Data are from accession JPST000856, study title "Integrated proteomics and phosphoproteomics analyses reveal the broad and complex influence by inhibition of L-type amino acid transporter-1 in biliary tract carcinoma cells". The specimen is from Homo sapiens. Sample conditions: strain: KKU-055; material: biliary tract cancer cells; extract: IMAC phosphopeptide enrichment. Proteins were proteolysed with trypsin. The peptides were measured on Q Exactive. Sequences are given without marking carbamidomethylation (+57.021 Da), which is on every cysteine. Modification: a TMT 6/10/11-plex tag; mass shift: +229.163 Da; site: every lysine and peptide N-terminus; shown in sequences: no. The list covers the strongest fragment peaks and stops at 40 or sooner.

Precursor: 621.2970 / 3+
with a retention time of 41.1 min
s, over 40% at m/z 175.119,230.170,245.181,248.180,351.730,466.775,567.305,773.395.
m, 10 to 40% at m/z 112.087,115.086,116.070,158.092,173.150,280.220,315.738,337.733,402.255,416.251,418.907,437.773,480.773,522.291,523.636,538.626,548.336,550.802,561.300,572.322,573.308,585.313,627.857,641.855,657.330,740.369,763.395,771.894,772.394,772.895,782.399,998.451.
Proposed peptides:
#1 KDEEM(ox)GS(ph)LQDR (very strong)
Monoisotopic mass: 1860.8694 Da
Error: -0.1 ppm
Cleavages seen: 4 of 10
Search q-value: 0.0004
Protein match: Centrosomal protein of 128 kDa (CEP128, Q6ZU80)
Observed mass: 1860.869 Da
Stretches of unproven order: K1-D2, M5-D10
What each peak is:
175.12 → y1
351.73 → b2 2+
416.25 → b3 2+
480.77 → b4 2+
158.09 → y1-NH3
657.33 → y6-H3PO4
112.09 → R-NH3 immonium
230.17 → intact tag